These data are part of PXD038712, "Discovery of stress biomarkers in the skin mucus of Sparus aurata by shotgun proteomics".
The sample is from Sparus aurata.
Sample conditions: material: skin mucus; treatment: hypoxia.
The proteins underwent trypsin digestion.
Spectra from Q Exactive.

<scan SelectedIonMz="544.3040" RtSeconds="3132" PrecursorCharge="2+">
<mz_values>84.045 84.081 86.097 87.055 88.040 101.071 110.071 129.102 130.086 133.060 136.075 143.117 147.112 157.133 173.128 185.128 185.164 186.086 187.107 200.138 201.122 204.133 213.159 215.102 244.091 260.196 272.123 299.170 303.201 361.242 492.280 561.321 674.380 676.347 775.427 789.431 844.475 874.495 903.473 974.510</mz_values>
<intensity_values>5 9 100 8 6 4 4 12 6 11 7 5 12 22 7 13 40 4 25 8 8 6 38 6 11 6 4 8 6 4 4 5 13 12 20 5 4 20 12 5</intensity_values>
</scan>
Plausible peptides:
1. LANIDEATLK, 99%
Formula: C47H82N12O17; Theoretical neutral mass: 1086.5921 Da; Error: +1.2 ppm; Backbone bonds with an ion: 8 of 9; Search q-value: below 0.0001; From protein: Arginine--tRNA ligase, cytoplasmic (RARS1, A0A671U902); Protein's organism: Sparus aurata; Precursor neutral mass: 1086.593 Da
Peaks accounted for: 147.11 -> y(1); 260.20 -> y(2); 361.24 -> y(3); 561.32 -> y(5); 676.35 -> y(6); 789.43 -> y(7); 903.47 -> y(8); 974.51 -> y(9); 185.13 -> b(2); 299.17 -> b(3); 129.10 -> y(1)-H2O; 130.09 -> y(1)-NH3; 157.13 -> a(2); 186.09 -> AN internal; 84.05 -> imm E-H2O; 84.08 -> imm K-NH3; 86.10 -> imm L/I; 87.06 -> imm N; 88.04 -> imm D
Looks chimeric with: VLVTGGSGLVGK/2 at m/z 543.83, with 204.13 -> y(2); 213.16 -> b(2); 303.20 -> y(3); 674.38 -> y(8); 775.43 -> y(9); 874.50 -> y(10)